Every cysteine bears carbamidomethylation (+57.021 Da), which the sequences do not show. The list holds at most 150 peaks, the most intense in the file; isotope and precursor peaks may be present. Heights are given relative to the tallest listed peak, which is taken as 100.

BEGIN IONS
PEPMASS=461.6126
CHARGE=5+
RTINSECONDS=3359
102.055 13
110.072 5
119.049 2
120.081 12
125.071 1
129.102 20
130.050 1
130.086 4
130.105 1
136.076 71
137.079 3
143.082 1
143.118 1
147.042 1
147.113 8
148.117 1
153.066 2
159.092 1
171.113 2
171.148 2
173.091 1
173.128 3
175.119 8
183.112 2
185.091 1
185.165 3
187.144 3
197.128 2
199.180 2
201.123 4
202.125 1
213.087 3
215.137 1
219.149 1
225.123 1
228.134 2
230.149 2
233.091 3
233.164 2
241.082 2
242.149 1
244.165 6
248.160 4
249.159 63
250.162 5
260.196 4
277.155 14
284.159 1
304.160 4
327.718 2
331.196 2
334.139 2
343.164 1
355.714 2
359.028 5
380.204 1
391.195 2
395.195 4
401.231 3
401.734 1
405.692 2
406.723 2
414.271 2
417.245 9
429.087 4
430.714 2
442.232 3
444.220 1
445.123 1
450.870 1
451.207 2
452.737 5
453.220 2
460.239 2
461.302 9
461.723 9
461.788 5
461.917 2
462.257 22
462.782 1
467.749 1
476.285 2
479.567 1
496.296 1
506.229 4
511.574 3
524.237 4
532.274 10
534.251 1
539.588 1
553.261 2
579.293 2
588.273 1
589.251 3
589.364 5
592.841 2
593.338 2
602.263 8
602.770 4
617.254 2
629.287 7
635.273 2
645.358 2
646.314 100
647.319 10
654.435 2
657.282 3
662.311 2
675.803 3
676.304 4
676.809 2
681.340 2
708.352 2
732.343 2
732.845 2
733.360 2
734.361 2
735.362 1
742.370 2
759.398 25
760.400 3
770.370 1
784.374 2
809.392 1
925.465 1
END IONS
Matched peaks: 102.055 immonium E, 110.072 immonium H, 120.081 immonium F, 129.102 y1-H2O+, 130.086 y1-NH3+, 130.105 y1-H2O+ isotope, 136.076 immonium Y, 137.079 immonium Y isotope, 147.113 y1+, 148.117 y1+ isotope, 173.091 b3++, 230.149 y2-H2O+, 248.160 y2+, 331.196 y3-CH4SO+, 395.195 y3+, 450.870 b11+++, 451.207 b11+++ isotope, 460.239 y4-CH4SO+, 506.229 y4-H2O+, 524.237 y4+, 589.251 b5+, 602.263 b10++, 602.770 b10++ isotope, 635.273 y5-H2O+, 675.803 b11++, 676.304 b11++ isotope, 676.809 b11++ 2nd isotope, 732.343 b12++, 732.845 b12++ isotope
Peptide candidates:
#1 KSEEDGKEYHFISTEEM[Oxidation]TK (confidence 90%)
Mods: oxidation on M17
Chemical formula: C98H150N24O38S
Precursor error: +0.1 ppm
Intensity explained: 29%
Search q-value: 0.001
Taxon: Mus musculus

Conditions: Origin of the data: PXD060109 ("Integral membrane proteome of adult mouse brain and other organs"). Organism: Mus musculus. Sample conditions: genotype: wild type; material: spleen; extract: integral membrane fraction (carbonate-extracted); time: adult. Enzyme used for proteolysis: trypsin.